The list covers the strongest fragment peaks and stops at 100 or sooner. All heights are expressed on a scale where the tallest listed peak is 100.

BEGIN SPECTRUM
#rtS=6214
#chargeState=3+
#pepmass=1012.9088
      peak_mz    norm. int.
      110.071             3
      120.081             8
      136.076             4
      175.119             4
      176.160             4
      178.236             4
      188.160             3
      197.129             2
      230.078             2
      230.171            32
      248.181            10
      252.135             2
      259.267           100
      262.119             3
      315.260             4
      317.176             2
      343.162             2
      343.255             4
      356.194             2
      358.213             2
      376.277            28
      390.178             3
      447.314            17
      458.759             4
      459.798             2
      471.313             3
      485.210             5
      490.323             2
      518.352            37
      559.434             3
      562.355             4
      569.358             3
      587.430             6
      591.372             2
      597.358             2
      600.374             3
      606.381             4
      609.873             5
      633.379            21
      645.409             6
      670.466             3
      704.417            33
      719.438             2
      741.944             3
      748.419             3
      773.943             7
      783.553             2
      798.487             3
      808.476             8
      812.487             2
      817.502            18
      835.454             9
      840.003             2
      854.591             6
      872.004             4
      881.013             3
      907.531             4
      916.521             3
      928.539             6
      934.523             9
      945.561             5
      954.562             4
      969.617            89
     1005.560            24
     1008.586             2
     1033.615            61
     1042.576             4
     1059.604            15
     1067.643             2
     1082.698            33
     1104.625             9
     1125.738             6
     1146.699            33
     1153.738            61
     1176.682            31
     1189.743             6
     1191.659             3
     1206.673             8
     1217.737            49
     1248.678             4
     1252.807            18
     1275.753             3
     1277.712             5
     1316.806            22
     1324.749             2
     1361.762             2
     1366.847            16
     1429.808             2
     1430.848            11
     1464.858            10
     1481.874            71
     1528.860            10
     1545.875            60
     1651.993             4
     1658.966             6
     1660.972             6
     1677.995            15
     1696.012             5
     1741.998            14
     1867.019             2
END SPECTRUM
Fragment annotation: 120.081 Imm-F, 230.171 whole tag, 343.162 internal NDL, 356.194 internal NQL, 376.277 y1, 390.178 internal FNQ, 447.314 y2, 459.798 b4 2+, 518.352 y3, 559.434 a1, 587.430 b1, 633.379 y4, 670.466 b2-CH4SO, 704.417 y5, 783.553 b3-CH4SO, 817.502 y6, 854.591 b4-CH4SO, 928.539 y7-NH3, 945.561 y7, 969.617 b5-CH4SO, 1033.615 b5, 1042.576 y8-NH3, 1059.604 y8, 1082.698 b6-CH4SO, 1146.699 b6, 1153.738 b7-CH4SO, 1189.743 a7, 1206.673 y9, 1217.737 b7, 1252.807 b8-CH4SO, 1277.712 y10, 1316.806 b8, 1366.847 b9-CH4SO, 1430.848 b9, 1481.874 b10-CH4SO, 1528.860 b10-NH3, 1545.875 b10, 1658.966 b11, 1696.012 b12-CH4SO, 1741.998 b12-H2O
Call: [TMT6plex]-K[TMT6plex]M[Oxidation]LADLAVNDLTAFNQLADAAK[TMT6plex]
Est. probability: 99%
Modifications: a TMT 6/10/11-plex tag on the N-terminus, a TMT 6/10/11-plex tag on K1, oxidation on M2 and a TMT 6/10/11-plex tag on K22; Elemental formula: C126[13C]12H229N30[15N]3O40S; Explained intensity: 68%; Cleavages seen: 19 of 21; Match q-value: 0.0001; Order not shown by the fragments: M2-A4

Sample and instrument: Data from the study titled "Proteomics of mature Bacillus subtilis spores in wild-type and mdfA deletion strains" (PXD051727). The sample was prepared from Bacillus subtilis PY79. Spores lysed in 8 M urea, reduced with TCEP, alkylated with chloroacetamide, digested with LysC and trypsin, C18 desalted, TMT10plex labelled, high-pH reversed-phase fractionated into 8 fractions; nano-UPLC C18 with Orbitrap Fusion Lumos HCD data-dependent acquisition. Sample conditions: strain: PY79; material: mature spores; extract: high pH reversed-phase peptide fraction; fraction: 6. The protein sample was treated with trypsin for digestion.